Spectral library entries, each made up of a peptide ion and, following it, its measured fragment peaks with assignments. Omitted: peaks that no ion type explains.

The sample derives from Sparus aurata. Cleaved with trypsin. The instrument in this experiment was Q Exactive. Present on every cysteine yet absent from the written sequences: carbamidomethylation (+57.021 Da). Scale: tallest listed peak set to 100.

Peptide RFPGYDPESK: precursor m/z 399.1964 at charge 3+
84.045; 8 [imm E-18]
84.081; 18 [imm K-17]
88.040; 22 [imm D]
102.055; 5 [imm E]
120.080; 44 [imm F]
127.086; 5 [int PG-28]
129.102; 25 [y1-18]
130.086; 9 [y1-17]
136.075; 100 [imm Y]
147.112; 17 [y1]
155.081; 6 [int PG]
199.107; 7 [int PE-28]
216.133; 6 [y2-18]
227.102; 10 [int PE]
230.623; 17 [y4(2+)]
234.144; 29 [y2]
276.181; 10 [a2]
279.096; 5 [int YD]
304.175; 26 [b2]
314.133; 6 [int PES]
345.175; 10 [y3-18]
363.185; 5 [y3]
430.254; 9 [a4]
433.170; 6 [int PGYD]
458.249; 63 [b4]
460.238; 39 [y4]
575.264; 6 [y5]
593.317; 12 [a5]
621.311; 11 [b5]
736.337; 6 [b6]
Estimated confidence: high

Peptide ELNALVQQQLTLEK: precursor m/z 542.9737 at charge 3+
129.102; 68 [y1-18]
130.086; 34 [y1-17]
147.112; 64 [y1]
215.138; 70 [a2]
225.122; 31 [b2-18]
258.144; 33 [y2-18]
276.154; 31 [y2]
299.170; 39 [int LNA]
339.165; 100 [b3-18]
389.238; 32 [y3]
410.202; 71 [b4-18]
428.212; 53 [b4]
490.285; 69 [y4]
541.296; 34 [b5]
603.369; 53 [y5]
714.402; 29 [y6-17]
731.426; 38 [y6]
842.458; 29 [y7-17]
859.484; 32 [y7]
Estimated confidence: high

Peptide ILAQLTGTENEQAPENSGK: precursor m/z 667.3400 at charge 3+
147.112; 14 [y1]
199.179; 32 [a2]
200.102; 14 [int AQ]
204.133; 9 [y2]
226.081; 10 [int EN-18]
227.174; 29 [b2]
242.148; 20 [int QL]
244.091; 15 [int EN]
272.159; 11 [int LTG]
291.164; 10 [y3]
313.185; 14 [int LAQ]
316.154; 25 [y6(2+)]
341.144; 9 [int PEN]
405.206; 17 [y4]
426.268; 16 [b4]
631.301; 100 [y6]
702.337; 46 [y7]
813.369; 16 [y8-17]
830.395; 12 [y8]
Estimated confidence: fairly high

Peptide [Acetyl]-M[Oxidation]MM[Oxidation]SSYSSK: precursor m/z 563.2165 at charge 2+
84.081; 55 [imm K-17]
104.053; 44 [imm M]
129.102; 57 [y1-18]
130.086; 31 [y1-17]
136.075; 68 [imm Y]
147.112; 55 [y1]
190.052; 100 [b1]
234.143; 22 [y2]
321.092; 17 [b2]
321.175; 29 [y3]
571.270; 17 [y5]
658.300; 48 [y6]
805.330; 16 [y7]
872.376; 18 [y8-64]
936.371; 18 [y8]
Estimated confidence: fairly high

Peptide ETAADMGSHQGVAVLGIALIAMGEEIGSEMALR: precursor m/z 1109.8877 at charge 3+
242.148; 7 [int GIA]
288.201; 11 [y2]
298.211; 6 [int IAL]
355.231; 9 [int LGIA]
359.237; 13 [y3]
490.277; 20 [y4]
619.319; 9 [y5]
628.268; 23 [b13(2+)]
677.801; 18 [b14(2+)]
706.352; 29 [y6]
734.343; 12 [b15(2+)]
753.848; 10 [b16-18(2+)]
762.854; 46 [b16(2+)]
763.368; 87 [y7]
810.389; 6 [b17-18(2+)]
819.396; 16 [b17(2+)]
845.908; 10 [b18-18(2+)]
854.914; 35 [b18(2+)]
876.455; 31 [y8]
911.456; 9 [b19(2+)]
1005.495; 22 [y9]
1134.538; 24 [y10]
1184.491; 12 [b12]
1191.560; 100 [y11]
1255.526; 15 [b13]
1322.599; 61 [y12]
1354.596; 24 [b14]
1393.635; 59 [y13]
1467.678; 14 [b15]
1506.714; 29 [y14]
1524.698; 13 [b16]
1619.796; 13 [y15]
1637.780; 9 [b17]
1690.838; 9 [y16]
1708.822; 8 [b18]
Estimated confidence: high